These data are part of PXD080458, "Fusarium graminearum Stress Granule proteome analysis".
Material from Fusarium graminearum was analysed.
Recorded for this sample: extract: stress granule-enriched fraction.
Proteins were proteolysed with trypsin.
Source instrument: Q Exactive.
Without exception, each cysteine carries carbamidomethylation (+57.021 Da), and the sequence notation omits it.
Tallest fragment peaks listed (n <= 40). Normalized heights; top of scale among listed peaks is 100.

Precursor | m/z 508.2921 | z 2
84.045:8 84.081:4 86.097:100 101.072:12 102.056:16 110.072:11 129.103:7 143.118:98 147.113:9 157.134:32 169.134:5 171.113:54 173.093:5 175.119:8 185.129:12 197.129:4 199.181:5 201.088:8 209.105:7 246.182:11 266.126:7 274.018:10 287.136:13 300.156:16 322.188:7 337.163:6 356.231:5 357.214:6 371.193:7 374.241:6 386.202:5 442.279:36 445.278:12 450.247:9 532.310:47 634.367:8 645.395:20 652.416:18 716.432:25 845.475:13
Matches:
  GLEAISAQVK, probability 99%
Monoisotopic mass: 1014.5710 Da
Backbone bonds with an ion: 8 of 9
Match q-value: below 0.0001
Species: Gibberella zeae
Observed mass: 1014.570 Da
Residues whose order the peaks leave open: G1-L2
Peak labels:
m/z 84.045: E-H2O immonium
m/z 84.081: K-NH3 immonium
m/z 86.097: L/I immonium
m/z 101.072: Q immonium
m/z 102.056: E immonium
m/z 129.103: y1-H2O
m/z 143.118: a2
m/z 147.113: y1
m/z 157.134: int(AI-CO)
m/z 171.113: b2
m/z 173.093: int(EA-CO)
m/z 185.129: int(AI)
m/z 201.088: int(EA)
m/z 246.182: y2
m/z 287.136: int(SAQ)
m/z 300.156: b3
m/z 356.231: y3-H2O
m/z 357.214: y3-NH3
m/z 371.193: b4
m/z 374.241: y3
m/z 386.202: int(SAQV)
m/z 445.278: y4
m/z 532.310: y5
m/z 645.395: y6
m/z 716.432: y7
m/z 845.475: y8